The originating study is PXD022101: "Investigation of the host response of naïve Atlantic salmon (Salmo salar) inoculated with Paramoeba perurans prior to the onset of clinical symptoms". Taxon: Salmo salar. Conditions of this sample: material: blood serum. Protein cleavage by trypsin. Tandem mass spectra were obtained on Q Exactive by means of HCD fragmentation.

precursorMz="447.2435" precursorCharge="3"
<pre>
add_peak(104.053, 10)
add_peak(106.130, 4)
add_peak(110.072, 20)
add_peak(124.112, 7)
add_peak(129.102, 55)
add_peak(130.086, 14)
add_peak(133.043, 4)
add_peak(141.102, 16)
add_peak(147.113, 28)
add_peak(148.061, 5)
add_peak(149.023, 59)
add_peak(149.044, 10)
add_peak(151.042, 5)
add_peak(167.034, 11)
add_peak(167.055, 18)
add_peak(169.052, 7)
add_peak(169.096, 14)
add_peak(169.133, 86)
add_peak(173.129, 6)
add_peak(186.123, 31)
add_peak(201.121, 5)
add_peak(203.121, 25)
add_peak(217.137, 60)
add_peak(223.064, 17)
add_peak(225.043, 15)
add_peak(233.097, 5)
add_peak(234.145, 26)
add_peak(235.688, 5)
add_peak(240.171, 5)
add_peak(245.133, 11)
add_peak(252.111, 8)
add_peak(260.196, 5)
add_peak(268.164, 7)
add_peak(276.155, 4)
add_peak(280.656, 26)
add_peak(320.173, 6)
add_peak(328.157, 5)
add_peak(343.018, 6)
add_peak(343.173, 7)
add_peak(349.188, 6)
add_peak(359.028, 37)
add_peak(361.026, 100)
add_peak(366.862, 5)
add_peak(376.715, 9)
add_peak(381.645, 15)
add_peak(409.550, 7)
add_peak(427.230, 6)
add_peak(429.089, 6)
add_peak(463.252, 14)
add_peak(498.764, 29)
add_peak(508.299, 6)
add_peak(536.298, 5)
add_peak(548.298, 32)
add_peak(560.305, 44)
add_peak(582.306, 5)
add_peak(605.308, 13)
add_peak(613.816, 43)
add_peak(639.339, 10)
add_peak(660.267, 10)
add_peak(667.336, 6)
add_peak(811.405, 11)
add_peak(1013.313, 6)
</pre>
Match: IMVK[+57.0215]NHPTQSK
Conf.: probable, 90%
PTMs: carbamidomethylation on K4
Monoisotopic mass: 1338.7078 Da
Error: +0.6 ppm
Explained intensity: 42%
Bond coverage: 9 of 10
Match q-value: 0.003
Observed mass: 1338.709 Da
Residues the ladder does not order: T8-Q9
Peak identities:
<pre>
add_peak(104.053, 10) immonium M
add_peak(106.130, 4) ?
add_peak(110.072, 20) immonium H
add_peak(124.112, 7) ?
add_peak(129.102, 55) y1-H2O+
add_peak(130.086, 14) y1-NH3+
add_peak(133.043, 4) ?
add_peak(141.102, 16) ?
add_peak(147.113, 28) y1+
add_peak(148.061, 5) ?
add_peak(149.023, 59) ?
add_peak(149.044, 10) ?
add_peak(151.042, 5) ?
add_peak(167.034, 11) ?
add_peak(167.055, 18) ?
add_peak(169.052, 7) ?
add_peak(169.096, 14) ?
add_peak(169.133, 86) ?
add_peak(173.129, 6) ?
add_peak(186.123, 31) ?
add_peak(201.121, 5) ?
add_peak(203.121, 25) ?
add_peak(217.137, 60) a2+
add_peak(223.064, 17) ?
add_peak(225.043, 15) ?
add_peak(233.097, 5) ?
add_peak(234.145, 26) y2+
add_peak(235.688, 5) ?
add_peak(240.171, 5) ?
add_peak(245.133, 11) b2+
add_peak(252.111, 8) ?
add_peak(260.196, 5) ?
add_peak(268.164, 7) ?
add_peak(276.155, 4) ?
add_peak(280.656, 26) y5++
add_peak(320.173, 6) ?
add_peak(328.157, 5) ?
add_peak(343.018, 6) ?
add_peak(343.173, 7) ?
add_peak(349.188, 6) y6++
add_peak(359.028, 37) ?
add_peak(361.026, 100) ?
add_peak(366.862, 5) ?
add_peak(376.715, 9) ?
add_peak(381.645, 15) ?
add_peak(409.550, 7) y10+++
add_peak(427.230, 6) ?
add_peak(429.089, 6) ?
add_peak(463.252, 14) y4+
add_peak(498.764, 29) y8++
add_peak(508.299, 6) ?
add_peak(536.298, 5) int VK[+57.0215]NH
add_peak(548.298, 32) y9++
add_peak(560.305, 44) y5+
add_peak(582.306, 5) ?
add_peak(605.308, 13) y10-NH3++
add_peak(613.816, 43) y10++
add_peak(639.339, 10) ?
add_peak(660.267, 10) ?
add_peak(667.336, 6) ?
add_peak(811.405, 11) y7+
add_peak(1013.313, 6) ?
</pre>